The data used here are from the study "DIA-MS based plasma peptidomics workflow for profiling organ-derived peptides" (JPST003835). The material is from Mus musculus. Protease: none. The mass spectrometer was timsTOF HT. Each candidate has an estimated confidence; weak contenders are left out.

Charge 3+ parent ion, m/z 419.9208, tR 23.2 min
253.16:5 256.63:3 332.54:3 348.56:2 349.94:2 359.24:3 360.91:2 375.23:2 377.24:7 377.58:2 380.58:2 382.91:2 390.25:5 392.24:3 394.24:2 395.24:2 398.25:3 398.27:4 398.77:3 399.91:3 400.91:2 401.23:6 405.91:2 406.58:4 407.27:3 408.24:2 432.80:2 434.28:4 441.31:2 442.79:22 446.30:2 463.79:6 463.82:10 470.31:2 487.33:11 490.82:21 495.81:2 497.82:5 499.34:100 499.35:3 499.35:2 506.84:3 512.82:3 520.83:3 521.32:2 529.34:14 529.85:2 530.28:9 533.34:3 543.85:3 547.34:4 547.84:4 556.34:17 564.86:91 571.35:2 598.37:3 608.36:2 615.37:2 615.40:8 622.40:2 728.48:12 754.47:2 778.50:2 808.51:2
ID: [Acetyl]-SMLRLQKRLA [near certain]
Backbone bonds with an ion: 7 of 9; Protein match: Large ribosomal subunit protein eL19 (Rpl19, P84099); Location: 2-11; Protein's organism: Mus musculus; Observed mass: 1256.741 Da; Order taken from the database: R8-A10
Peak labels: y3 359.24, y4 487.33, y5 615.40, y6 728.48, y7(2+) 442.79, y8(2+) 499.34, y9(2+) 564.86, b4 530.28, y4-17 470.31, y5-17 598.37, y7-17(2+) 434.28, y8-17(2+) 490.82, y9-17(2+) 556.34, b4-18(2+) 256.63, RLQ internal 398.25, MLR internal 401.23